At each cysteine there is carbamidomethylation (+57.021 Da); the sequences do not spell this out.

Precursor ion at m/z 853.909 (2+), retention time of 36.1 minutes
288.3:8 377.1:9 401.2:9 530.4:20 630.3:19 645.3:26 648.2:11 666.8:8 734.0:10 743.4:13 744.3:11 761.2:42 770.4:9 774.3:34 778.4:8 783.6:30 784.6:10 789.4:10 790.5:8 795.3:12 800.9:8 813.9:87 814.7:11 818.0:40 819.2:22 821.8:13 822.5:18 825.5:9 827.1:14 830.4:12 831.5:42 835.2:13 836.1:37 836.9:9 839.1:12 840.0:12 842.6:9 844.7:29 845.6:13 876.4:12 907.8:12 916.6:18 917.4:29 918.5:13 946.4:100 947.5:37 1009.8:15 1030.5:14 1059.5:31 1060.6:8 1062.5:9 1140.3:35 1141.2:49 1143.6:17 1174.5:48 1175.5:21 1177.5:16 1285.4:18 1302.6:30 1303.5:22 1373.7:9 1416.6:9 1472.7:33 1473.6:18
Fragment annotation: 946.4 y7; 1174.5 y9; 761.2 b7; 831.5 y6; 947.5 y7 isotope; 1472.7 y12; 1059.5 y8; 1302.6 y10; 645.3 y5; 1303.5 y10 isotope; 1175.5 y9 isotope; 530.4 y4 or y8++; 630.3 b6-H2O; 1473.6 y12 isotope; 1177.5 b10; 876.4 b8; 648.2 b6; 1062.5 b9; 401.2 y3; 377.1 a4; 1060.6 y8 isotope; 288.3 y2
Hits:
- SM[+15.9949]GLQDIDWDEIIR: 99%
Modifications: oxidation on M2
Chemical formula: C73H115N19O26S
Calculated monoisotopic mass: 1705.7981 Da
Source protein: Indolepyruvate oxidoreductase subunit beta (B2M23_17050, A0AAC9W4G2)
Residues: 155-168
Organism: Eubacterium limosum

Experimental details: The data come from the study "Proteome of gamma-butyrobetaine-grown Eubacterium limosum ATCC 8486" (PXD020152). Organism(s): Eubacterium limosum. Proteome of Eubacterium limosum grown on gamma-butyrobetaine to identify enzymes for its demethylation. Four biological replicate cultures were analyzed; comparison to lactate-grown cells comes from earlier datasets. Experimental condition: strain: ATCC 8486; genome: CP019962.1; material: cells; treatment: gamma-butyrobetaine as growth substrate; dose: 50 mM; medium: defined anaerobic low salt medium. Digest: trypsin. Instrument used: Orbitrap Fusion. MS2 resolution: low (0.5 m/z tolerance).